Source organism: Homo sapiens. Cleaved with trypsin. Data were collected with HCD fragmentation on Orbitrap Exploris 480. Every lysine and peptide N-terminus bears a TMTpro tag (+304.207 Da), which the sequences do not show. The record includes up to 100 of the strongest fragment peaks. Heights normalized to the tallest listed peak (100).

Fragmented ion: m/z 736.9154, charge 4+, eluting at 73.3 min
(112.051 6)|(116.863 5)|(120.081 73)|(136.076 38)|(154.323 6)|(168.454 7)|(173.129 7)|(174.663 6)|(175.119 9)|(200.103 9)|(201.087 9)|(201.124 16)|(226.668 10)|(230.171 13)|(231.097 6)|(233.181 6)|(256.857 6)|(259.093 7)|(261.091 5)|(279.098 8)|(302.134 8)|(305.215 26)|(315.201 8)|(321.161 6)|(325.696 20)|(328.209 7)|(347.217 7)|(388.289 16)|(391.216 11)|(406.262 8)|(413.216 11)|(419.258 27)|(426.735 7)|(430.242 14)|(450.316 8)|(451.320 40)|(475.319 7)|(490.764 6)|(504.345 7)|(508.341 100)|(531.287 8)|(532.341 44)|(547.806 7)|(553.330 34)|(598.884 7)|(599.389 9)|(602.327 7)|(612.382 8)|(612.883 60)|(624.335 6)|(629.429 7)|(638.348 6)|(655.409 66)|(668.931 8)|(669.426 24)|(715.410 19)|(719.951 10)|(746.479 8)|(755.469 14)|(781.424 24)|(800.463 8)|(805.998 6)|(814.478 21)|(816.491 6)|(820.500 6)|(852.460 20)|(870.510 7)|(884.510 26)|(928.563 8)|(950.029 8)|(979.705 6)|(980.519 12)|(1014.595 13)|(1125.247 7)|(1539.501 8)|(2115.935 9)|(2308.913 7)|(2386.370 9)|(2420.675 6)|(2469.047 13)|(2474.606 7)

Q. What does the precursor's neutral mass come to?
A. Take the m/z, subtract 1.00728, multiply what remains by 4, and you get 2943.632 Da.

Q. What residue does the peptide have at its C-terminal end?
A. K = lysine.

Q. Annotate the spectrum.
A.
  120.081 imm(F)
  136.076 imm(Y)
  201.087 int. AE
  231.097 int. EE-CO
  259.093 int. EE
  261.091 int. EM
  279.098 int. YD
  302.134 int. TAE
  305.215 intact tag
  328.209 y3++
  419.258 b1
  451.320 y1
  504.345 a2
  508.341 y2
  532.341 b2
  612.883 b5++
  655.409 y3
  669.426 b6++
  719.951 b7++
  755.469 b8++
  884.510 b10++
  950.029 b11++

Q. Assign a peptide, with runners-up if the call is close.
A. NLPYKITAEEMYDIFGK
Chance of being right: 99%

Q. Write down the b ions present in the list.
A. b1, b2, b5, b6, b7, b8, b10 and b11.

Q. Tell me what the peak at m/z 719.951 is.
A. The ion observed at m/z 719.951 is b7++. It represents the first 7 residues (NLPYKIT), charge 2+.

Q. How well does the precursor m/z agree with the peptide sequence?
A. By calculation the m/z is 736.9132, which means an error of +3.0 ppm.